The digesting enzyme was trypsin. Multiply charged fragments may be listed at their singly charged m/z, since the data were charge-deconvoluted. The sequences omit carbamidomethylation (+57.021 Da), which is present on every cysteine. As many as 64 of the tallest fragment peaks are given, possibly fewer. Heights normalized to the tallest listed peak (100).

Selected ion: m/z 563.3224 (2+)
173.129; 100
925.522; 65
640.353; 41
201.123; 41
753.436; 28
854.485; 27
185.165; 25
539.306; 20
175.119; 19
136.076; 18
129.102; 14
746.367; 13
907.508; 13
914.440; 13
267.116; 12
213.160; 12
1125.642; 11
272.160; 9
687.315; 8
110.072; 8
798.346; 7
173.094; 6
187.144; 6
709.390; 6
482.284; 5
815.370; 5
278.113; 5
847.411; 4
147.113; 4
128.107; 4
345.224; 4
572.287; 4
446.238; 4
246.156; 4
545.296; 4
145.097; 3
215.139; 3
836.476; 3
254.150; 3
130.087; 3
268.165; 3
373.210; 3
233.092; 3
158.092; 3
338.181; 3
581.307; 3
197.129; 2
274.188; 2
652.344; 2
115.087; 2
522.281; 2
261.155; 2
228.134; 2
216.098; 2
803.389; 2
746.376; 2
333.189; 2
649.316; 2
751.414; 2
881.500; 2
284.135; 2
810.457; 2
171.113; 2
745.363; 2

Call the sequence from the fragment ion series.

From precursor m/z 563.3224 and charge 2+, the neutral mass comes to 1124.630 Da.

Reading the y ions from the C-terminus, with water plus a proton (19.018) as the start:
y1 175.119: +156.101 = R
y2 274.188: +99.069 = V
y3 345.224: +71.036 = A
y4 482.284: +137.060 = H
y5 539.306: +57.022 = G
y6 640.353: +101.047 = T
y7 753.436: +113.083 = L/I
y8 854.485: +101.049 = T
y9 925.522: +71.037 = A
From: last y ion; to: whole peptide (MH+); difference: 200.12 = tentatively L/I + S, or T + V, order unknown

b-ion series, N-terminus onward, starting at 1.007 (a proton):
b2 201.123: +200.116 = tentatively L/I + S, or T + V, order unknown
b3 272.160: +71.037 = A
b4 373.210: +101.050 = T

What the steps support is <200.116>ATLTGHAVR; they leave the rest open. Mass does not tell L from I, so L stands for either.

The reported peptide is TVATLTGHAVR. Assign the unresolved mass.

200.116: TV, 200.116 by calculation
Its calculated mass is 1124.630 Da, and the precursor gives 1124.630.

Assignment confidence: very high
Assigned peaks: imm. H = 110.07, int AT-CO = 145.10, y1-NH3 = 158.09, int VA = 171.11, int AT = 173.09, a2 = 173.13, y1 = 175.12, int TL-CO = 187.14, int TL-H2O = 197.13, b2 = 201.12, int TL = 215.14, b3-H2O = 254.15, b3 = 272.16, y2 = 274.19, y3 = 345.22, b4 = 373.21, y4 = 482.28, y5-NH3 = 522.28, y5 = 539.31, y6 = 640.35, y7 = 753.44, y8-H2O = 836.48, y8 = 854.49, y9-H2O = 907.51, y9 = 925.52, parent = 1125.64